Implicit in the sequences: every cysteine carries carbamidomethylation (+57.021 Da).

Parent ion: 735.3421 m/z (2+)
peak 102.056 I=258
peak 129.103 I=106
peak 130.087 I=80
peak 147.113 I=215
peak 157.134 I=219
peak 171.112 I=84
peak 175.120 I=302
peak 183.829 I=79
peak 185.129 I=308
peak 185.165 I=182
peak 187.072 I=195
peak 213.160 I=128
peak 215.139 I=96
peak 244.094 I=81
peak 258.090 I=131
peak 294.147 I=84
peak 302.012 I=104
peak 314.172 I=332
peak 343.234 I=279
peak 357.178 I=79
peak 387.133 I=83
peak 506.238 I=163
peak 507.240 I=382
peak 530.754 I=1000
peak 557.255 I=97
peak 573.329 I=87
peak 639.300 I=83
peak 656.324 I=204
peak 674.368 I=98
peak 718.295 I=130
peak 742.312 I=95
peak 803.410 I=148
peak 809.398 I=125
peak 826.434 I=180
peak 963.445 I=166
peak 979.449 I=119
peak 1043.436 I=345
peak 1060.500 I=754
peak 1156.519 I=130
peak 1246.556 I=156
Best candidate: LAEISDVW[Trp->Kynurenin]EEM[Oxidation]K
Confidence: 0.85
Modified residues: oxidation to kynurenine on W8 and oxidation on M11 | Molecular formula: C63H100N14O24S | Mass error: -4.0 ppm | Intensity explained: 28% | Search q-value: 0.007 | Protein: Spectrin beta chain, non-erythrocytic 1 (SPTBN1, Q01082) | Position in protein: 1037-1048 | Residues whose order the peaks leave open: L1-A2, S5-V7, W8-E10
Fragment annotation:
peak 102.056 I=258 "immonium E"
peak 129.103 I=106 "y1-H2O"
peak 130.087 I=80 "y1-NH3"
peak 147.113 I=215 "y1"
peak 157.134 I=219 "a2"
peak 171.112 I=84 "n/a"
peak 175.120 I=302 "n/a"
peak 183.829 I=79 "n/a"
peak 185.129 I=308 "b2"
peak 185.165 I=182 "n/a"
peak 187.072 I=195 "n/a"
peak 213.160 I=128 "n/a"
peak 215.139 I=96 "n/a"
peak 244.094 I=81 "n/a"
peak 258.090 I=131 "n/a"
peak 294.147 I=84 "y2"
peak 302.012 I=104 "n/a"
peak 314.172 I=332 "b3"
peak 343.234 I=279 "n/a"
peak 357.178 I=79 "n/a"
peak 387.133 I=83 "n/a"
peak 506.238 I=163 "n/a"
peak 507.240 I=382 "n/a"
peak 530.754 I=1000 "n/a"
peak 557.255 I=97 "n/a"
peak 573.329 I=87 "n/a"
peak 639.300 I=83 "n/a"
peak 656.324 I=204 "n/a"
peak 674.368 I=98 "n/a"
peak 718.295 I=130 "n/a"
peak 742.312 I=95 "y5"
peak 803.410 I=148 "n/a"
peak 809.398 I=125 "n/a"
peak 826.434 I=180 "n/a"
peak 963.445 I=166 "n/a"
peak 979.449 I=119 "n/a"
peak 1043.436 I=345 "y8"
peak 1060.500 I=754 "n/a"
peak 1156.519 I=130 "y9"
peak 1246.556 I=156 "n/a"

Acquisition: The sample under study is from Homo sapiens. Experimental condition: run type: pooled QC; method: Q Exactive HF-X, label-free data-dependent acquisition, unfractionated. Peptides were produced with trypsin as the protease. Note that fragmentation was by HCD.